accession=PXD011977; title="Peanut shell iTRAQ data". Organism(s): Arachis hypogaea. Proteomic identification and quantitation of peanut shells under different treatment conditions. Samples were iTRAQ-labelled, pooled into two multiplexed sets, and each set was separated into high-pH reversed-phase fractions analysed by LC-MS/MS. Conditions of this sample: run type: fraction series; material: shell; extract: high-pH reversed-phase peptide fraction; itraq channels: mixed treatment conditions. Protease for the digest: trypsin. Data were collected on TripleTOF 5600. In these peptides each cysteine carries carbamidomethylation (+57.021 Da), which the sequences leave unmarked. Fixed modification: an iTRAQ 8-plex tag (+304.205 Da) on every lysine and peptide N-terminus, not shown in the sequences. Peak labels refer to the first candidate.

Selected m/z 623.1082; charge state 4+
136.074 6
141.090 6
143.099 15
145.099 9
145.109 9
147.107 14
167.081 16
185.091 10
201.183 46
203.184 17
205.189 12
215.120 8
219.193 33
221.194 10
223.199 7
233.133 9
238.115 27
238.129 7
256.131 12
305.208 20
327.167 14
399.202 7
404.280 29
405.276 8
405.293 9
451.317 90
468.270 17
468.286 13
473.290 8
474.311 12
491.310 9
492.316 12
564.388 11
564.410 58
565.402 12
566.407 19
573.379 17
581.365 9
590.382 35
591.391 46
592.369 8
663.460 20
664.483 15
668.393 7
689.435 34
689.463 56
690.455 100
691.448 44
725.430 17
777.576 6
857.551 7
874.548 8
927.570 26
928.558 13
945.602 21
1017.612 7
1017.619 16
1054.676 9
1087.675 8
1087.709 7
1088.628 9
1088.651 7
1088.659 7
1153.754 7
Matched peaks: [(451.32, "y1"), (1054.68, "y4"), (1153.75, "y5"), (468.27, "b1"), (581.37, "b2"), (668.39, "b3"), (136.07, "imm. Y")]
Likeliest peptide: YLSGFFDTTVGNKK
Match probability: 0.90
Elemental formula: C94[13C]21H181N26[15N]3O31 | Calculated monoisotopic mass: 2488.4094 Da | Error: -2.3 ppm | Intensity explained: 12% | Measured neutral mass: 2488.404 Da